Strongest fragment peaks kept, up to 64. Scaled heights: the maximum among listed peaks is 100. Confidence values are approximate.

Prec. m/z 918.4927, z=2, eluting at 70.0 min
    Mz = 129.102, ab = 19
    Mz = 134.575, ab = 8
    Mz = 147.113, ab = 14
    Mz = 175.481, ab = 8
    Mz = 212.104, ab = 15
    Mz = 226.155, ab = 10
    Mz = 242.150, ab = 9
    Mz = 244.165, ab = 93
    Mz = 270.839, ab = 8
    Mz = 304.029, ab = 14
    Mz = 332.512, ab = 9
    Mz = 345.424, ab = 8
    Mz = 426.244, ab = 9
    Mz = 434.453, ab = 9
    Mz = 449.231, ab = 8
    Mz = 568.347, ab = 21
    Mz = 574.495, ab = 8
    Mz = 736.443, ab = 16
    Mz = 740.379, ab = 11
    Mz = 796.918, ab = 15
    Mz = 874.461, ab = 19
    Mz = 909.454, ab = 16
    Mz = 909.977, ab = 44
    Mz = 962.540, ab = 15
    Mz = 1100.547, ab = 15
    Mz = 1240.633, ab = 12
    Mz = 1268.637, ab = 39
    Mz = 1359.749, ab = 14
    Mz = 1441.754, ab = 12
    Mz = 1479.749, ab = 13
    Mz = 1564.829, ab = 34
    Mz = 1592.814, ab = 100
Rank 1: NSGFAQLRPEPAPNLPK (probable)
Modifications: none
Elemental formula: C82H130N24O24
Precursor mass error: +1.0 ppm
Intensity explained: 80%
Cleavages seen: 7 of 16
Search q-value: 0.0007
Neutral mass: 1834.971 Da
Marked peaks:
129.102 → y1-H2O
147.113 → y1
212.104 → int(PN)
226.155 → y2-H2O
242.150 → int(QL)
244.165 → y2
568.347 → y5
736.443 → y7
740.379 → b14²⁺
796.918 → b15²⁺
874.461 → b8
909.977 → parent-NH3²⁺
962.540 → y9
1100.547 → b10
1268.637 → b12
1359.749 → y12
1479.749 → b14
1564.829 → a15
1592.814 → b15

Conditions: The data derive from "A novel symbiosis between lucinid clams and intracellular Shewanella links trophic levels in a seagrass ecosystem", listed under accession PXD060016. Gill proteins extracted in SDT buffer and digested with trypsin by FASP; 800 ng of peptides separated on a 75 cm C18 column with a 140 min gradient; Q Exactive HF data-dependent top-15 HCD acquisition. The sample: organism: Loripes orbiculatus with symbionts (Candidatus Thiodiazotropha taylori, Shewanella sp.); material: gill tissue; setting: intertidal seagrass sediment. Protease: trypsin. Acquisition details: instrument Q Exactive HF, fragmentation HCD.